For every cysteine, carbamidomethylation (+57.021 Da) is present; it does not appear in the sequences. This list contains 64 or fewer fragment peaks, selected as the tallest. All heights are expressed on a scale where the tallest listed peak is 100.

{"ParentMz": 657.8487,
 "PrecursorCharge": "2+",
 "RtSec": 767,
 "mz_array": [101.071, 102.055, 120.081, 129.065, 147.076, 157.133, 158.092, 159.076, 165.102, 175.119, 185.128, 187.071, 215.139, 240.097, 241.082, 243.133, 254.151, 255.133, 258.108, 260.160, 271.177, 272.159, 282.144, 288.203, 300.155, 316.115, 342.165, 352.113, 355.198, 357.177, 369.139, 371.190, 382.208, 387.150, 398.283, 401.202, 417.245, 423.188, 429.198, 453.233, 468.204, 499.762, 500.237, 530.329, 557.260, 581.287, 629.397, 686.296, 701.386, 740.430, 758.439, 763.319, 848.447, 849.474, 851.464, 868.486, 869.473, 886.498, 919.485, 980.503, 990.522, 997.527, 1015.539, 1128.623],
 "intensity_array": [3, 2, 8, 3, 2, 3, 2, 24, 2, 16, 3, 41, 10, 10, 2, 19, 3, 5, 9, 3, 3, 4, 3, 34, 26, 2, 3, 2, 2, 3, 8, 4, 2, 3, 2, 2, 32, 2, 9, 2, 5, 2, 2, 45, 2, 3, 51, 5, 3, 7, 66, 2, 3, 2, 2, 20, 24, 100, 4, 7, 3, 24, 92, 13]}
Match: DALEQEVIELR, confident, 99%
Molecular formula: C56H95N15O21 | Intensity explained: 90% | Backbone bonds with an ion: 9 of 10 | Residues the ladder does not order: D1-A2
Annotation: 101.07 is Imm-Q | 102.06 is Imm-E | 157.13 is internal AL-CO | 158.09 is y1-NH3 | 159.08 is a2 | 175.12 is y1 | 185.13 is internal AL | 187.07 is b2 | 215.14 is internal LE-CO | 240.10 is internal EQ-H2O | 243.13 is internal LE | 258.11 is internal EQ | 271.18 is y2-NH3 | 272.16 is a3 | 282.14 is b3-H2O | 288.20 is y2 | 300.16 is b3 | 357.18 is internal QEV | 369.14 is internal EQE-H2O | 371.19 is internal LEQ | 387.15 is internal EQE | 401.20 is a4 | 417.25 is y3 | 429.20 is b4 | 499.76 is y8-NH3++ | 500.24 is internal LEQE | 530.33 is y4 | 557.26 is b5 | 629.40 is y5 | 686.30 is b6 | 740.43 is y6-H2O | 758.44 is y6 | 868.49 is y7-H2O | 869.47 is y7-NH3 | 886.50 is y7 | 997.53 is y8-H2O | 1015.54 is y8 | 1128.62 is y9

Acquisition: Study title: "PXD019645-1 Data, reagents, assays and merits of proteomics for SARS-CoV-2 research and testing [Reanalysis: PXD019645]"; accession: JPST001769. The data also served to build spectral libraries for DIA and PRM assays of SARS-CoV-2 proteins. Peptides were generated by digestion with trypsin. The peptides were measured on Orbitrap Fusion Lumos.